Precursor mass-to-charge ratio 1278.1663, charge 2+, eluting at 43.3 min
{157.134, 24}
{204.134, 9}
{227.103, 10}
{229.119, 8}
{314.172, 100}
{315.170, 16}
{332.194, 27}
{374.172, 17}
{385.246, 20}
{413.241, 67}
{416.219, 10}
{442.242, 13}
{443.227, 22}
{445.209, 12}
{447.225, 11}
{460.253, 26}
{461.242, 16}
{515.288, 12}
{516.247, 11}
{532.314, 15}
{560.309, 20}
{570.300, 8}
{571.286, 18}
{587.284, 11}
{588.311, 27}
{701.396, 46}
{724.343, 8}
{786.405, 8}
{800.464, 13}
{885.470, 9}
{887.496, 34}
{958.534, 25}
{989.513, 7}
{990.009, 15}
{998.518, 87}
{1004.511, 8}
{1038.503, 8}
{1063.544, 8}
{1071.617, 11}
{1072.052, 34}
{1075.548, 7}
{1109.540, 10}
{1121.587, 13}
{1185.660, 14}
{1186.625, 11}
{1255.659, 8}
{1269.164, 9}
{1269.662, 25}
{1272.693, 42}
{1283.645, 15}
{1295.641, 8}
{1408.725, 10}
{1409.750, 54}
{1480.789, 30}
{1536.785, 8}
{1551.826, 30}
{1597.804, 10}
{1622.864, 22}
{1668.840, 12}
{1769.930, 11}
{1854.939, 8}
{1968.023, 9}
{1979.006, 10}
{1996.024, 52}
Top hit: ALEVFPEFAAAHSNLASVLQQQGK [almost certain]
Chemical formula: C115H179N31O35
Precursor error: +0.0 ppm
Matched intensity: 91%
Protein match: UDP-N-acetylglucosamine--peptide N-acetylglucosaminyltransferase 110 kDa subunit (OGT, O15294)
Location: 353-376
Precursor neutral mass: 2554.318 Da
Matched peaks:
a2	157.134
y2	204.134
PE internal	227.103
EV internal	229.119
b3	314.172
y3-NH3	315.170
y3	332.194
FPE internal	374.172
a4	385.246
b4	413.241
y4-H2O	442.242
y4-NH3	443.227
PEFA internal	445.209
y4	460.253
PEFAA internal	516.247
a5	532.314
b5	560.309
y5-NH3	571.286
PEFAAA internal	587.284
y5	588.311
y6	701.396
b7	786.405
y7	800.464
y17++	885.470
y8	887.496
y9	958.534
y19-H2O++	989.513
y19-NH3++	990.009
y19++	998.518
b9	1004.511
y20-NH3++	1063.544
y10	1071.617
y20++	1072.052
b10	1075.548
y21++	1121.587
y11	1185.660
y12-NH3	1255.659
p-H2O++	1269.164
p-NH3++	1269.662
y12	1272.693
b12	1283.645
y13	1409.750
y14	1480.789
y15	1551.826
b15	1597.804
y16	1622.864
b16	1668.840
y17	1769.930
b18	1854.939
b19	1968.023
y19-NH3	1979.006
y19	1996.024

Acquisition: The sample was sourced from Homo sapiens. The sample: material: gel band of OGT protein; extract: SDS-PAGE in-gel trypsin digest. The protease here was trypsin. Instrument used: Orbitrap Fusion Lumos. Fragmentation used: HCD.